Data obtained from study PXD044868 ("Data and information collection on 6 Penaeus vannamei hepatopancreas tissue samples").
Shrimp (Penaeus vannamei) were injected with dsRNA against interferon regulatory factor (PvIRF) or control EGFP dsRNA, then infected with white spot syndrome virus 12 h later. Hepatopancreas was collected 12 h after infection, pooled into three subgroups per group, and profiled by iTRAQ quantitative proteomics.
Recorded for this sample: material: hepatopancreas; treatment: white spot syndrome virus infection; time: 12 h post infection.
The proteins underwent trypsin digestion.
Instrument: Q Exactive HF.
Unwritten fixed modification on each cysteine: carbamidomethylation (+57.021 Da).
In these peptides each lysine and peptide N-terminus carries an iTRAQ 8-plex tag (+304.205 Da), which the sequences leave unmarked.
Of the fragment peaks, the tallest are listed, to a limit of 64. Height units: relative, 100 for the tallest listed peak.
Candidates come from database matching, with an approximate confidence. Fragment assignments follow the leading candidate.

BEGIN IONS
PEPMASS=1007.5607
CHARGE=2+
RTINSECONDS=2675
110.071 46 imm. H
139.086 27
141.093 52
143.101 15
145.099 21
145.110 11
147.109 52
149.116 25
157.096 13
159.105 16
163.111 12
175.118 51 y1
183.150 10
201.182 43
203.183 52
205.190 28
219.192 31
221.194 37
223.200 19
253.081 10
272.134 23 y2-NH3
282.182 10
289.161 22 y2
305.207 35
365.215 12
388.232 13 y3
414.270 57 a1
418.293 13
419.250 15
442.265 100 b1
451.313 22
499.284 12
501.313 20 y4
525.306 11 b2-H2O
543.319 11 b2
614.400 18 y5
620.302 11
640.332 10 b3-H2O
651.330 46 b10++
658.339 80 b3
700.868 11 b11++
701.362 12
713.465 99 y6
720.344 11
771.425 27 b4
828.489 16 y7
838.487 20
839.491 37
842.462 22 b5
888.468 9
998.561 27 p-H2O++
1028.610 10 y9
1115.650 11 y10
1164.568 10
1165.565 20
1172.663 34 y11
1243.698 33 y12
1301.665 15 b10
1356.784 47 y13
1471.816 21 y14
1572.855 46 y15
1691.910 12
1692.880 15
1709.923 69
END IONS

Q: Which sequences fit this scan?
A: HTDLAGSSLDVILVNR
Confidence in the match: secure, 99%

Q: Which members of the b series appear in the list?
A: b1, b2, b3, b4, b5, b10 and b11.

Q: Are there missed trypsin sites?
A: None.

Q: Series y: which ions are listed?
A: y1, y2, y3, y4, y5, y6, y7, y9, y10, y11, y12, y13, y14 and y15.